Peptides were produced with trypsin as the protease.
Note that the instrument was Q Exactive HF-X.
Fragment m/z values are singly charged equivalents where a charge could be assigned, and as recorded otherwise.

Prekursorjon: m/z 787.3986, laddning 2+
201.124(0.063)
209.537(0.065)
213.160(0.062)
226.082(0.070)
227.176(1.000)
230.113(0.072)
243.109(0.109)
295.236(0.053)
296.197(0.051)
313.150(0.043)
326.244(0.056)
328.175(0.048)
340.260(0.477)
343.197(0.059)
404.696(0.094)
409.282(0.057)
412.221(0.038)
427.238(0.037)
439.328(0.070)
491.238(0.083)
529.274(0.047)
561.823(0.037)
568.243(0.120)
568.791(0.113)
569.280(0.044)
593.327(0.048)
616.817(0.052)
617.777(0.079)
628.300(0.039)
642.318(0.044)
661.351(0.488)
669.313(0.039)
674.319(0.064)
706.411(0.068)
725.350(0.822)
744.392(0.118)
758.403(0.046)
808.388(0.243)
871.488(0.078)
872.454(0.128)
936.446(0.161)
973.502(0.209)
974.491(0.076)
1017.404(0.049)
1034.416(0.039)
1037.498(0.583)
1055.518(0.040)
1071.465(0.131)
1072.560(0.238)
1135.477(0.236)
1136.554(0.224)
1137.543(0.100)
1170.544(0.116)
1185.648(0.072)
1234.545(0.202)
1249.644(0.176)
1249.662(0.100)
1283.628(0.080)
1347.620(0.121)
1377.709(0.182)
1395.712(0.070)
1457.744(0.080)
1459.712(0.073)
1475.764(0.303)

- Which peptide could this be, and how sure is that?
  ILIVTQT[Phospho]PHYM[Oxidation]R[Label:13C(6)]
Assignment confidence: very strong

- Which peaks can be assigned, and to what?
  201.12 internal VT; 213.16 internal IV; 227.18 b2; 230.11 internal TQ; 326.24 internal LIV; 328.18 y2; 340.26 b3; 404.70 y6-H3PO4++; 427.24 y3-CH4SO; 439.33 b4; 491.24 y3; 568.24 y8++; 568.79 y9-H3PO4++; 617.78 y9++; 628.30 y4; 642.32 y10-CH4SO++; 661.35 y5-CH4SO; 674.32 y10++; 725.35 y5; 808.39 y6-H3PO4; 936.45 y7-H3PO4; 1017.40 y7-NH3; 1034.42 y7; 1037.50 y8-H3PO4; 1135.48 y8; 1136.55 y9-H3PO4; 1170.54 y9-CH4SO; 1234.55 y9; 1249.64 y10-H3PO4; 1283.63 y10-CH4SO; 1347.62 y10